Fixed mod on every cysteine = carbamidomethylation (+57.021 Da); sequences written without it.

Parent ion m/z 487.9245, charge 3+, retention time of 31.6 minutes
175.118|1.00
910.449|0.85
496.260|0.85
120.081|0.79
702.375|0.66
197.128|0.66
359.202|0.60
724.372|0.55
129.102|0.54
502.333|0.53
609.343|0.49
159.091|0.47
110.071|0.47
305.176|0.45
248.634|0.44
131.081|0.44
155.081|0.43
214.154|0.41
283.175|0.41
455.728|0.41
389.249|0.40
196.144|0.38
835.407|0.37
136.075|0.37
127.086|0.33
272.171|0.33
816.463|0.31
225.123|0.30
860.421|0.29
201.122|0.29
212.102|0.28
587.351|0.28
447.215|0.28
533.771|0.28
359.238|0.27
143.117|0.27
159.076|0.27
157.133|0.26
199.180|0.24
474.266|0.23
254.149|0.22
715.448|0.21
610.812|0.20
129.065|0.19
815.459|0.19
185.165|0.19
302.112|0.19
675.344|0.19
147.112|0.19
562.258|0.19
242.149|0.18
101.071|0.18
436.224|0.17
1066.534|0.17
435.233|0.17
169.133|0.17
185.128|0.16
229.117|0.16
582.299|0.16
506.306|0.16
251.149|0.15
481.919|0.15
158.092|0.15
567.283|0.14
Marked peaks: 101.071 = a1 | 110.071 = imm(H) | 127.086 = int. GP-CO | 155.081 = int. GP | 158.092 = y1-NH3 | 159.091 = imm(W) | 175.118 = y1 | 201.122 = int. DI-CO | 212.102 = int. GPG | 214.154 = a2 | 225.123 = b2-NH3 | 229.117 = int. DI | 242.149 = b2 | 248.634 = y4++ | 251.149 = int. IH | 254.149 = int. PGV | 272.171 = y2 | 302.112 = int. WD | 305.176 = y5++ | 359.202 = y3 | 435.233 = b5-H2O | 447.215 = y7-NH3++ | 455.728 = y7++ | 481.919 = p-H2O+++ | 496.260 = y4 | 533.771 = y9++ | 582.299 = y10++ | 609.343 = y5 | 610.812 = y11++ | 724.372 = y6 | 835.407 = b8-H2O | 910.449 = y7 | 1066.534 = y9
Rank 1: QLGPGVWDIHSPR
Assignment confidence: 99%
Molecular formula: C66H100N20O18
Calculated mass: 1460.7524 Da
Intensity explained: 55%
Bonds covered: 10 of 12
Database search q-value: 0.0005
Precursor neutral mass: 1460.752 Da
Order not fixed by the main ion series: Q1-L2, G5-V6

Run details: The sample: organism: Homo sapiens; material: ancient dental calculus; protein fraction: insoluble (GuHCl). Proteins were proteolysed with trypsin.